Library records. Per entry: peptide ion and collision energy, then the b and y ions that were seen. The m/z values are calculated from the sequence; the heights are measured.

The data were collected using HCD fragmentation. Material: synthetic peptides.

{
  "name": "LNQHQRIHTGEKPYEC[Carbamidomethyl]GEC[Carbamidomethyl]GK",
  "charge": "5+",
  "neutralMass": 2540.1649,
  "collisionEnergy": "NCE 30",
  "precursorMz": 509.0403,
  "peak_list": [[147.113, 4597, "y1"], [204.134, 2951, "y2"], [228.134, 1870, "b2"], [355.633, 1597, "y6++"], [364.165, 6196, "y3"], [389.209, 984, "b6++"], [493.208, 1017, "y4"], [514.281, 2556, "b8++"], [550.213, 9999, "y9++"], [550.229, 9999, "y5"], [551.233, 2839, "y14+++"], [657.837, 1378, "b11++"], [683.647, 3803, "y17+++"], [683.662, 3803, "b17+++"], [707.292, 1848, "y12++"], [710.260, 5756, "y6"], [729.334, 3916, "y18+++"], [757.816, 2478, "y13++"], [839.302, 2033, "y7"], [1099.418, 1782, "y9"]]
}

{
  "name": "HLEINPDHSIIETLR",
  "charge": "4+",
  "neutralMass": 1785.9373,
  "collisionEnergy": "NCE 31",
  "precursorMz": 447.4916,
  "peak_list": [[175.119, 4865, "y1"], [195.129, 352, "y3++"], [251.150, 6064, "b2"], [259.650, 66, "y4++"], [288.203, 2232, "y2"], [316.192, 138, "y5++"], [380.193, 6415, "b3"], [389.251, 8012, "y3"], [394.216, 241, "y10+++"], [478.733, 2624, "b8++"], [484.780, 2534, "y8++"], [493.277, 5009, "b4"], [518.293, 9999, "y4"], [522.249, 6205, "b9++"], [538.282, 182, "b14+++"], [542.293, 800, "y9++"], [578.791, 1452, "b10++"], [590.820, 3706, "y10++"], [607.320, 1065, "b5"], [631.377, 2624, "y5"], [635.333, 398, "b11++"], [647.841, 199, "y11++"], [699.854, 98, "b12++"], [704.373, 133, "b6"], [704.383, 133, "y12++"], [744.461, 879, "y6"], [819.400, 739, "b7"], [831.493, 1849, "y7"], [968.552, 450, "y8"], [1083.579, 164, "y9"]]
}

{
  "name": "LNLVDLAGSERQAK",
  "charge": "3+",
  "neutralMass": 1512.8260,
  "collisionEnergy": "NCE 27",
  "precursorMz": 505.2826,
  "peak_list": [[147.113, 311, "y1"], [218.150, 114, "y2"], [228.134, 4951, "b2"], [341.218, 1082, "b3"], [346.208, 23, "y3"], [359.696, 20, "y6++"], [388.206, 343, "y7++"], [423.725, 996, "y8++"], [440.287, 105, "b4"], [480.267, 2069, "y9++"], [502.310, 249, "y4"], [537.781, 9521, "y10++"], [555.314, 83, "b5"], [587.315, 7265, "y11++"], [631.352, 166, "y5"], [643.857, 9999, "y12++"], [648.849, 150, "b12++"], [684.367, 95, "b13++"], [700.878, 5541, "y13++"], [718.384, 257, "y6"], [775.406, 1321, "y7"], [846.443, 1229, "y8"], [959.527, 271, "y9"], [1074.554, 532, "y10"], [1173.622, 134, "y11"]]
}

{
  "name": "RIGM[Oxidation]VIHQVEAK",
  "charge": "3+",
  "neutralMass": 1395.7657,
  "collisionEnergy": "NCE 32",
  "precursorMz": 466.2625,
  "peak_list": [[147.113, 3896, "y1"], [218.150, 6894, "y2"], [237.628, 1203, "b4++"], [270.192, 144, "b2"], [327.214, 965, "b3"], [347.193, 1150, "y3"], [356.193, 2839, "y6++"], [412.234, 2966, "b7++"], [412.735, 1539, "y7++"], [446.261, 1810, "y4"], [462.269, 1514, "y8++"], [474.249, 3383, "b4"], [476.263, 9999, "b8++"], [525.797, 3613, "b9++"], [573.318, 4948, "b5"], [574.320, 3974, "y5"], [590.319, 5029, "b10++"], [625.837, 1005, "b11++"], [686.402, 3364, "b6"], [711.378, 4724, "y6"], [823.461, 1918, "b7"], [824.462, 1462, "y7"], [951.519, 228, "b8"]]
}

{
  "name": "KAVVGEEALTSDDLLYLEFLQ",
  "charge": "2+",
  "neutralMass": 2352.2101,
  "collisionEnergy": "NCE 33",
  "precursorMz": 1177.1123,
  "peak_list": [[147.076, 9999, "y1"], [200.139, 270, "b2"], [260.160, 7592, "y2"], [299.208, 1723, "b3"], [398.276, 2245, "b4"], [407.229, 2169, "y3"], [455.298, 456, "b5"], [499.779, 360, "b10++"], [536.271, 825, "y4"], [584.340, 1424, "b6"], [600.809, 286, "b12++"], [649.356, 1005, "y5"], [658.322, 7372, "b13++"], [713.383, 1691, "b7"], [714.864, 5986, "b14++"], [771.406, 3925, "b15++"], [784.420, 2312, "b8"], [812.419, 494, "y6"], [852.938, 2536, "b16++"], [897.504, 4074, "b9"], [909.480, 862, "b17++"], [925.503, 242, "y7"], [974.002, 358, "b18++"], [998.552, 1804, "b10"], [1085.584, 175, "b11"], [1200.611, 456, "b12"], [1315.638, 1579, "b13"], [1428.722, 1167, "b14"], [1541.806, 1113, "b15"]]
}

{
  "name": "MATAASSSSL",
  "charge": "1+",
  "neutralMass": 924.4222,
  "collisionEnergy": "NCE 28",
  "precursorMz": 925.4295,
  "peak_list": [[203.085, 1048, "b2"], [219.134, 1404, "y2"], [304.133, 2719, "b3"], [306.166, 1572, "y3"], [375.170, 5512, "b4"], [393.198, 1052, "y4"], [446.207, 9999, "b5"], [480.230, 3437, "y5"], [533.239, 6596, "b6"], [551.267, 4174, "y6"], [620.271, 3076, "b7"], [622.304, 1948, "y7"], [707.303, 2387, "b8"], [723.352, 2281, "y8"], [794.335, 1333, "b9"]]
}